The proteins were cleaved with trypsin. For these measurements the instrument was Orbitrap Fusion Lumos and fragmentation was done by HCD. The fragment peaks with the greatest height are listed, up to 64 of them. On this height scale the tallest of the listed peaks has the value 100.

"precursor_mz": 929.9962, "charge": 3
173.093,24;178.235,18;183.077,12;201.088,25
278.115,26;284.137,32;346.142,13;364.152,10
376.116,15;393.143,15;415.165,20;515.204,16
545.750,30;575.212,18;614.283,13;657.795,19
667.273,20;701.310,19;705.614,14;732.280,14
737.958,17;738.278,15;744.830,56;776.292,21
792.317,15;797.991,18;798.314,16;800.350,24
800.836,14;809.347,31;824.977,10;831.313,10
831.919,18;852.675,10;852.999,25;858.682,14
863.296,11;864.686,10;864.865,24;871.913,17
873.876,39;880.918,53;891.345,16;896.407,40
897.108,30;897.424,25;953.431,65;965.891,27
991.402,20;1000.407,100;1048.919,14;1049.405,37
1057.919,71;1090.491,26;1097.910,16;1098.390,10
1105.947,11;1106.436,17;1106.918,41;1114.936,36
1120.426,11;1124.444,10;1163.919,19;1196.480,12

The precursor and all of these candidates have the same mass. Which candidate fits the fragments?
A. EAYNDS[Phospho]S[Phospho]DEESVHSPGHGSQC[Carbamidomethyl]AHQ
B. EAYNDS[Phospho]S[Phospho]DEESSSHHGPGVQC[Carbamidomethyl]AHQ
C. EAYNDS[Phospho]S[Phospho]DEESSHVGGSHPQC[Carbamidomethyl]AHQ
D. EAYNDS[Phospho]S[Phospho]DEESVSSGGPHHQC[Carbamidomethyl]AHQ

B (EAYNDS[Phospho]S[Phospho]DEESSSHHGPGVQC[Carbamidomethyl]AHQ).

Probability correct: 90%
Next best: EAYNDS[Phospho]SDEES[Phospho]SSHHGPGVQC[Carbamidomethyl]AHQ, probability 5%
Peak labels for the first candidate: 173.093 a2+, 183.077 b2-H2O+, 201.088 b2+, 278.115 internal YN, 284.137 y2+, 346.142 b3-H2O+, 364.152 b3+, 393.143 internal YND, 515.204 y4+, 545.750 y10++, 575.212 b5-H2O+, 614.283 y11++, 657.795 y12++, 701.310 y13++, 744.830 y14++, 800.350 y15-H2O++, 800.836 y15-NH3++, 809.347 y15++, 864.865 y16-H2O++, 873.876 y16++, 896.407 y8+, 953.431 y9+, 965.891 y18-H3PO4++, 1049.405 y19-H3PO4++, 1090.491 y10+, 1098.390 y19++, 1106.918 y20-H3PO4++, 1163.919 y21-H3PO4++